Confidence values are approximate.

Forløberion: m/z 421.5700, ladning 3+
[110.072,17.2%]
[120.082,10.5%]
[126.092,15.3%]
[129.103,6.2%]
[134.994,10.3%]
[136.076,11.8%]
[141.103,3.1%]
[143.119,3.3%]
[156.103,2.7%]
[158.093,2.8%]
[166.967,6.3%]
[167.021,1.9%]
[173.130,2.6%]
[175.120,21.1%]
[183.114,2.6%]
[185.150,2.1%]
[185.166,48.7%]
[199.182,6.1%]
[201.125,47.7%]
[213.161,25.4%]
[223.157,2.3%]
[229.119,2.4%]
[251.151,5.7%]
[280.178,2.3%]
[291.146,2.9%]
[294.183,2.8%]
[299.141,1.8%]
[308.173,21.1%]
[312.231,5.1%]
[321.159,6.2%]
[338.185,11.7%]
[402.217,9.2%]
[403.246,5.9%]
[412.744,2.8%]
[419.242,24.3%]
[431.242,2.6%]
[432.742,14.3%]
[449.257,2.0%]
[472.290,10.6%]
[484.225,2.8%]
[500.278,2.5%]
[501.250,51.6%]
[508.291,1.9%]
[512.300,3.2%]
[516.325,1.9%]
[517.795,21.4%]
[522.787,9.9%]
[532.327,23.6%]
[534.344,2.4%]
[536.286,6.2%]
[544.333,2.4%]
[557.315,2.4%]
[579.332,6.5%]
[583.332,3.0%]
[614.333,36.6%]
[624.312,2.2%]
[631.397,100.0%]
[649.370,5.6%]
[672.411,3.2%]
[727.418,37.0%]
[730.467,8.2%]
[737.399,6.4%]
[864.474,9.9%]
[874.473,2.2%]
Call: DLK[+42.0106]HLIYYR
Confidence: 80%
Next best: [+42.0106]-DLKHLIYYR (confidence 15%)
Same sequence; the site is what is uncertain.
Protein's organism: Homo sapiens
Explained peaks (best match): 110.072: H immonium, 126.092: K(ac)-NH3 immonium, 136.076: Y immonium, 143.119: K(ac) immonium, 158.093: y1-NH3, 175.120: y1, 201.125: a2, 223.157: int(HL-CO), 229.119: b2, 251.151: int(HL), 280.178: int(K[+42.0106]H-CO), 308.173: int(K[+42.0106]H), 321.159: y2-NH3, 338.185: y2, 432.742: y6++, 484.225: y3-NH3, 501.250: y3, 508.291: a4, 517.795: y7++, 534.344: int(LK[+42.0106]HL), 536.286: b4, 614.333: y4, 649.370: b5, 727.418: y5, 864.474: y6

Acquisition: The sample analysed here came from Homo sapiens. The protease used was trypsin. Which fragmentation method? HCD.